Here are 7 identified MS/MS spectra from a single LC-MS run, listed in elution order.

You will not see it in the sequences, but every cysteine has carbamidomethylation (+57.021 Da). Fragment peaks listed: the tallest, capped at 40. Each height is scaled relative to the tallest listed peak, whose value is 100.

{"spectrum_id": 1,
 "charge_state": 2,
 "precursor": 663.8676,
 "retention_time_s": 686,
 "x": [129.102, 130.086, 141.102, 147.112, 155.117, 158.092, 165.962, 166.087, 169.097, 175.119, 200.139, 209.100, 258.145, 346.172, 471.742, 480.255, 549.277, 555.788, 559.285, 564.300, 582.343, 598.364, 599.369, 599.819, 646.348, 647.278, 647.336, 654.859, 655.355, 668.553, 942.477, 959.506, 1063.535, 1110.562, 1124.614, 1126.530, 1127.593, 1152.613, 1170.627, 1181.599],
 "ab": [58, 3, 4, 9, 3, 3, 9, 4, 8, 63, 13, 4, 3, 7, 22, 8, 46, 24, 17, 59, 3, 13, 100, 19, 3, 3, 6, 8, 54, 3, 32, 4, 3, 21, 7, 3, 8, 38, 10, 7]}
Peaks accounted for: 175.119 y1 +R | 559.285 y5 | 959.506 y8 +PFR | 480.255 y8^2 | 1127.593 y10 +PA | 564.300 y10^2 | 599.819 y11^2 +A | 200.139 b2 +KA | 1152.613 b11 | 158.092 y1-NH3 | 942.477 y8-NH3 | 471.742 y8-NH3^2 | 1110.562 y10-NH3 | 555.788 y10-NH3^2 | 1181.599 y11-NH3 | 1124.614 a11 | 654.859 prec-H2O^2 | 655.355 prec-NH3^2 | 141.102 internal AP-CO | 169.097 internal AP
Assignment: KAPAPFRPASER
Assignment confidence: probable

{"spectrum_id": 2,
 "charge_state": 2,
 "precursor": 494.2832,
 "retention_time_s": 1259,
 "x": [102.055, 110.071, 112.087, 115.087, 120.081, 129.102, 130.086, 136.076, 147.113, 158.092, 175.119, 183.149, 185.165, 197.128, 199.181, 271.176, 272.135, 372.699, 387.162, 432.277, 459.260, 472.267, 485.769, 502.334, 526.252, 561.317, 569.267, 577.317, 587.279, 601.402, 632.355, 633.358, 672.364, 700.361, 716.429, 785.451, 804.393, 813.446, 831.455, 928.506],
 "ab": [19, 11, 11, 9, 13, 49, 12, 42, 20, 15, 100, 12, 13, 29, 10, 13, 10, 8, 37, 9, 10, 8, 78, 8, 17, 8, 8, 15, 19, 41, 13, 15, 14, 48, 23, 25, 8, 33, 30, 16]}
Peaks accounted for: 175.119 y1 +R | 502.334 y4 +TLL | 601.402 y5 +V | 716.429 y6 +D | 831.455 y7 +D | 272.135 b2 +RD | 387.162 b3 +D | 587.279 b5 +VT | 700.361 b6 +L | 813.446 b7 +L | 158.092 y1-NH3 | 271.176 y2-NH3 | 569.267 b5-H2O | 672.364 a6 | 785.451 a7 | 485.769 prec-NH3^2 | 112.087 imm R-NH3
Assignment: RDDVTLLR
Assignment confidence: secure

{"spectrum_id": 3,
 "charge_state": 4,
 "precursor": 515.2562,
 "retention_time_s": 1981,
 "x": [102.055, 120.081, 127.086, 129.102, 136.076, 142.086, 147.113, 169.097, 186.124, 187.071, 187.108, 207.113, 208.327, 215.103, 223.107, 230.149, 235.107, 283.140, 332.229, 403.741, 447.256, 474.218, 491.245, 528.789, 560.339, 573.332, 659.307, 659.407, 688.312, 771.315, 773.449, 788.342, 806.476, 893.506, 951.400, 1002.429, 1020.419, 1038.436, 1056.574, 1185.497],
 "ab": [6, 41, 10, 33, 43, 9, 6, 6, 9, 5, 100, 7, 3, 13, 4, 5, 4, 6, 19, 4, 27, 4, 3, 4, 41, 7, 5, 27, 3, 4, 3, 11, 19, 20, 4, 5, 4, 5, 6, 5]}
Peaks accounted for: 147.113 y1 +K | 332.229 y3 +GK | 447.256 y4 +D | 560.339 y5 +I | 659.407 y6 +V | 806.476 y7 +F | 403.741 y7^2 | 893.506 y8 +S | 1056.574 y9 +Y | 528.789 y9^2 | 215.103 b2 +DV | 688.312 b6 | 1002.429 b9 +QGE | 129.102 y1-H2O | 187.108 a2 | 186.124 internal GK | 187.071 internal GE | 207.113 internal SF-CO | 230.149 internal TK | 235.107 internal SF | 474.218 internal TKED | 102.055 imm E | 120.081 imm F | 136.076 imm Y
Assignment: DVTKEDQGEYSFVIDGKK
Assignment confidence: secure

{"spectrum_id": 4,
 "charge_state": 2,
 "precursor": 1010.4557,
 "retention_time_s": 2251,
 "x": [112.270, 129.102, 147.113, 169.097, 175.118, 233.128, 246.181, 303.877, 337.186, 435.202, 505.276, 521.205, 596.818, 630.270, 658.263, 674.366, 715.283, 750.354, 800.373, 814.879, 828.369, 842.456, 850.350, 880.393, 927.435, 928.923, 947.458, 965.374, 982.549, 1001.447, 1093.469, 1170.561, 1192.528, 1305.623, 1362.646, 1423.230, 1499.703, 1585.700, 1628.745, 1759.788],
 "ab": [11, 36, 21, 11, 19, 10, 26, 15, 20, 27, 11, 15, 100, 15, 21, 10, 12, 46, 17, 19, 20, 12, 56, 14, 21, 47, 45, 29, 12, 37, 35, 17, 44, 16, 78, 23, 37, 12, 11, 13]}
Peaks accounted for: 175.118 y1 +R | 435.202 y3 +ME | 850.350 y6 +WND | 965.374 y7 +D | 1093.469 y8 +K | 1192.528 y9 +V | 1305.623 y10 +I | 1362.646 y11 +G | 1499.703 y12 +H | 750.354 y12^2 | 1628.745 y13 +E | 814.879 y13^2 | 1759.788 y14 +M | 880.393 y14^2 | 928.923 y15^2 +P | 521.205 b4 | 658.263 b5 +H | 715.283 b6 +G | 828.369 b7 +I | 927.435 b8 +V | 1170.561 b10 +KD | 1585.700 b13 +WND | 233.128 a2 | 630.270 a5 | 800.373 a7 | 1001.447 prec-H2O^2
Assignment: YPMEHGIVKDWNDMER
Assignment confidence: secure

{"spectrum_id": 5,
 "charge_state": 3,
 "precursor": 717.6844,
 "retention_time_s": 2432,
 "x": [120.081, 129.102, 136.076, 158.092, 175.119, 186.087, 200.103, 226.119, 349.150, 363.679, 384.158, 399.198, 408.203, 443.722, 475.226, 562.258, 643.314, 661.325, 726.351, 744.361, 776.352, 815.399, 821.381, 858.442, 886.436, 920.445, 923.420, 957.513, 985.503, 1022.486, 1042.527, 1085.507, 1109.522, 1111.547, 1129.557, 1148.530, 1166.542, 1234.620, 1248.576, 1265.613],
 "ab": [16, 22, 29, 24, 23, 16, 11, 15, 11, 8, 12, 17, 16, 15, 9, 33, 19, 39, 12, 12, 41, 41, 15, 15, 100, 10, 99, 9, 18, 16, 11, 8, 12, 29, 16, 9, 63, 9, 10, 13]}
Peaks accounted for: 175.119 y1 +R | 475.226 y4 +NAD | 562.258 y5 +S | 661.325 y6 +V | 776.352 y7 +D | 923.420 y8 +F | 1022.486 y9 +V | 1109.522 y10 +S | 1166.542 y11 +G | 1265.613 y12 +V | 158.092 b3^2 +RGT | 643.314 b7 | 744.361 b8 +T | 815.399 b9 +A | 408.203 b9^2 | 886.436 b10 +A | 443.722 b10^2 | 985.503 b11 +V | 1042.527 b12 +G | 1129.557 b13 +S | 1148.530 y11-H2O | 1248.576 y12-NH3 | 726.351 b8-H2O | 363.679 b8-H2O^2 | 399.198 b9-H2O^2 | 1111.547 b13-H2O | 858.442 a10 | 957.513 a11 | 186.087 internal NA | 120.081 imm F
Assignment: RGTGGVDTAAVGSVFDVSNADR
Assignment confidence: secure

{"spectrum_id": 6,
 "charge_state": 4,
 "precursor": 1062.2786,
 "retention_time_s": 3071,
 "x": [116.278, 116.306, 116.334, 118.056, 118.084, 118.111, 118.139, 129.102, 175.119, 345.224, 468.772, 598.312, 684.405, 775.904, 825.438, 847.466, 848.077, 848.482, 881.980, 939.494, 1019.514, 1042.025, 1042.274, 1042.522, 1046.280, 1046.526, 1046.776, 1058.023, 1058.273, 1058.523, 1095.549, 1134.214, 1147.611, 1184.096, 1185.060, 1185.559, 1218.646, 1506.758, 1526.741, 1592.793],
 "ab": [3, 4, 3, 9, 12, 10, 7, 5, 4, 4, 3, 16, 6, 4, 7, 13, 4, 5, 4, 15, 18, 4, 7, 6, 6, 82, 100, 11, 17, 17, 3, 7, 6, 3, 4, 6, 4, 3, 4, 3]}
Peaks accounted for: 175.119 y1 +R | 345.224 y3 +AV | 684.405 y6 +PLE | 847.466 y7 +Y | 1019.514 y9 +GD | 1147.611 y10 +K | 1218.646 y11 +A | 1592.793 y15 | 1185.060 y22^2 | 468.772 b8^2 | 598.312 b11^2 +GSD | 775.904 b15^2 | 825.438 b16^2 +V | 881.980 b17^2 +L | 939.494 b18^2 +D | 1046.280 prec-CH4SO^4 | 1058.023 prec-NH3^4 | 1058.273 prec-NH3^4 13C | 1058.523 prec-NH3^4 13C2 | 1185.559 y22^2 13C
Assignment: KPRPTRAEGSDVANAVLDGADCIM(ox)LSGETAKGDYPLEAVR
Assignment confidence: probable

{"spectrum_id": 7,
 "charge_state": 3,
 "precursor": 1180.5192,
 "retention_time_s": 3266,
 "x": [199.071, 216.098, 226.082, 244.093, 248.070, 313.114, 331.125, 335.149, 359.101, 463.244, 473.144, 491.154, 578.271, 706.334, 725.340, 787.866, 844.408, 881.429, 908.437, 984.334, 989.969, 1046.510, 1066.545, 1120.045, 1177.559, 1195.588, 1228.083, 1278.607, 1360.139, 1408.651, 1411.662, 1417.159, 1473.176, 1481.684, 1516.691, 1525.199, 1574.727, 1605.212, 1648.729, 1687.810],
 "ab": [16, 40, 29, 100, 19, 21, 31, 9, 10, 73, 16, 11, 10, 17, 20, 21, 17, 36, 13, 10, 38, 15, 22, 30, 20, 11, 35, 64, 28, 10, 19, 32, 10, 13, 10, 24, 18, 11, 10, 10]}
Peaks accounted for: 463.244 y3 +CRK | 578.271 y4 +D | 725.340 y5 +F | 881.429 y7 +GV | 1066.545 y9 +GK | 1195.588 y10 +E | 1411.662 y12 +SE | 706.334 y12^2 | 1574.727 y13 +Y | 787.866 y13^2 | 1687.810 y14 +L | 844.408 y14^2 | 908.437 y15^2 +Q | 989.969 y16^2 +Y | 1046.510 y17^2 +I | 1120.045 y18^2 +F | 1177.559 y19^2 +D | 1228.083 y20^2 +T | 1278.607 y21^2 +T | 1360.139 y22^2 +Y | 1417.159 y23^2 +N | 1481.684 y24^2 +E | 1525.199 y25^2 +S | 1605.212 y26^2 +C | 1648.729 y27^2 +S | 244.093 b2 +NE | 331.125 b3 +S | 491.154 b4 +C | 984.334 b8 | 1408.651 y23-NH3^2 | 1473.176 y24-NH3^2 | 1516.691 y25-NH3^2 | 226.082 b2-H2O | 313.114 b3-H2O | 473.144 b4-H2O | 216.098 a2 | 248.070 internal SC
Assignment: NESCSENYTTDFIYQLYSEEGKGVFDCRK
Assignment confidence: probable
Lower-ranked matches: ENSCSENYTTDFIYQLYSEEGKGVFDCRK (outside chance)
The order of two neighbouring residues is in doubt.

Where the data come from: Taxonomy: Homo sapiens. Conditions of this sample: material: right atrium biopsy; clinical group: mitral valve regurgitation; fraction: 10. Protease for the digest: trypsin. Acquired on Q Exactive with HCD.